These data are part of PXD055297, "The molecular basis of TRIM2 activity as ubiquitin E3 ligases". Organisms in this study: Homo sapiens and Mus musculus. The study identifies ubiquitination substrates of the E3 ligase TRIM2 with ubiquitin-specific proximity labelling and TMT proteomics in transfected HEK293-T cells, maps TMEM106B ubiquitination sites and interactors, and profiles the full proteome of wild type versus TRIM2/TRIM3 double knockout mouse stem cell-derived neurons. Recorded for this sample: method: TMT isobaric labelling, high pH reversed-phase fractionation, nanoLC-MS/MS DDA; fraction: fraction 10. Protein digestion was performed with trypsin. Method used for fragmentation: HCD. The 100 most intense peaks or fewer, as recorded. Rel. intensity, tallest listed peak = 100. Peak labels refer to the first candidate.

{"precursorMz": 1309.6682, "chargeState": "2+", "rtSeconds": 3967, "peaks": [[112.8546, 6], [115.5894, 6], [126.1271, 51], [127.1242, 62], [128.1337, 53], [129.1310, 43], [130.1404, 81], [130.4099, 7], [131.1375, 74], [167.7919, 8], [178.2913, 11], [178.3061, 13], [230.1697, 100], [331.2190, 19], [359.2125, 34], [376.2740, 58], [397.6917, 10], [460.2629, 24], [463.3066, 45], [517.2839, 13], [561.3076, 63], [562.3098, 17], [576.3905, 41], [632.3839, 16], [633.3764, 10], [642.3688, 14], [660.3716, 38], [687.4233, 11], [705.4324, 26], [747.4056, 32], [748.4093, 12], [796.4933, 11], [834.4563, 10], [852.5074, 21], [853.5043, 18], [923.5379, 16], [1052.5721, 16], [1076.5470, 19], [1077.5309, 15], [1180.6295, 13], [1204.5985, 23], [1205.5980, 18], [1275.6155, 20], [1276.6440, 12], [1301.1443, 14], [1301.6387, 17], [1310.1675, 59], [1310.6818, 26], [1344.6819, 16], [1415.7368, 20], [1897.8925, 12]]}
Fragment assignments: 376.2740 y1+ | 463.3066 y2+ | 576.3905 y3+ | 705.4324 y4+ | 852.5074 y5+ | 923.5379 y6+ | 1052.5721 y7+ | 1180.6295 y8+ | 359.2125 b1+ | 460.2629 b2+ | 561.3076 b3+ | 660.3716 b4+ | 747.4056 b5+ | 1076.5470 b8+ | 1204.5985 b9+ | 687.4233 y4-H2O+ | 642.3688 b4-H2O+ | 331.2190 a1+ | 632.3839 a4+ | 1301.1443 precursor-NH3++ | 230.1697 tag ion | 126.1271 reporter | 127.1242 reporter | 128.1337 reporter | 129.1310 reporter | 130.1404 reporter | 131.1375 reporter | 562.3098 b3+ isotope | 748.4093 b5+ isotope | 853.5043 y5+ isotope | 1205.5980 b9+ isotope | 1301.6387 precursor-NH3++ isotope
Possible sequences:
#1 (tmt)-Q(deam)TTVSNSQQAYQEAFEISK(tmt)	secure
Mods: a TMT 6/10/11-plex tag on the N-terminus, deamidation on Q1 and a TMT 6/10/11-plex tag on K19
Elemental formula: C108[13C]8H182N26[15N]2O40
Theoretical neutral mass: 2617.3277 Da
Backbone bonds with an ion: 15 of 18
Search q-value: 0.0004
Measured neutral mass: 2617.322 Da
Order not shown by the fragments: N6-Q8, A10-Y11